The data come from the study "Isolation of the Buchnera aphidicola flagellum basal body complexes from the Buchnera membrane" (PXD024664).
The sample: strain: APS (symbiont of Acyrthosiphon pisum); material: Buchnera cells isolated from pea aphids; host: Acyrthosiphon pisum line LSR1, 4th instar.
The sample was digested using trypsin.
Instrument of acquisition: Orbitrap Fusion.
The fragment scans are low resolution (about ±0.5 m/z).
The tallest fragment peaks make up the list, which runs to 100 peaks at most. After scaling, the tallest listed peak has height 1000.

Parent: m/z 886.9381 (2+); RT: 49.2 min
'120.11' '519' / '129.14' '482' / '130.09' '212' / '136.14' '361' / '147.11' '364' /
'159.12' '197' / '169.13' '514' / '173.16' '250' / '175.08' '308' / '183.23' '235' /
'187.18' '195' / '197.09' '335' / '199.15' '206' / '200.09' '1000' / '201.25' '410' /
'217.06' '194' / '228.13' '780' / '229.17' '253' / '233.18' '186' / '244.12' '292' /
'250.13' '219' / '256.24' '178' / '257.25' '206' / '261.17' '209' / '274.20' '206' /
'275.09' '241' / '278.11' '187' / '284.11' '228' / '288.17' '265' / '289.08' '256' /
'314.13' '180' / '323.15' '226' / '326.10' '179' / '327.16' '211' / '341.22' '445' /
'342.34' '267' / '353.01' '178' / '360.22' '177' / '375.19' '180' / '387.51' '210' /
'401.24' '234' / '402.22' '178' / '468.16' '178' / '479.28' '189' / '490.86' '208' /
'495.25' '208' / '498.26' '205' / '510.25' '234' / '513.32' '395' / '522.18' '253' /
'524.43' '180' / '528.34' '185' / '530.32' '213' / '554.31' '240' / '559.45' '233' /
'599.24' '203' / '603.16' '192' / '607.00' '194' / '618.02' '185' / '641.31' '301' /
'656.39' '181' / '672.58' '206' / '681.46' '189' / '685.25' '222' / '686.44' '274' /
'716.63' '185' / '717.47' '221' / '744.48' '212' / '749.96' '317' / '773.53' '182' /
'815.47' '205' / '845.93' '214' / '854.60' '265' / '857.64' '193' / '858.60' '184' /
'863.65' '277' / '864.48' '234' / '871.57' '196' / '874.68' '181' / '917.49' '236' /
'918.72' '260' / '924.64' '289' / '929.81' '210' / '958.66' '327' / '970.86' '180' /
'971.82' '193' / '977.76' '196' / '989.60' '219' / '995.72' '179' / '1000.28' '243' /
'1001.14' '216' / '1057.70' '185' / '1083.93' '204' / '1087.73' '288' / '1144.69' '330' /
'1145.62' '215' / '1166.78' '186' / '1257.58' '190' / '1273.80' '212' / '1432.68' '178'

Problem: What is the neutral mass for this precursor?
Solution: Applying (m/z − 1.00728) × 2 yields 1771.862 Da.

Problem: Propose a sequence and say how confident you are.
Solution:
1) NLLC[+57.0215]QGMVLSEAFYK (confidence 99%)

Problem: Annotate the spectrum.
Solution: y1 (147.11), y4 (528.34), y6 (744.48), y7 (857.64), y9 (1087.73), y10 (1144.69), y12 (1432.68), y13²⁺ (773.53), b2 (228.13), b3 (341.22), b6 (686.44), y1-H2O (129.14), y4-H2O (510.25), b3-H2O (323.15), a2 (200.09), immonium F (120.11), immonium Y (136.14), y10 iso1 (1145.62)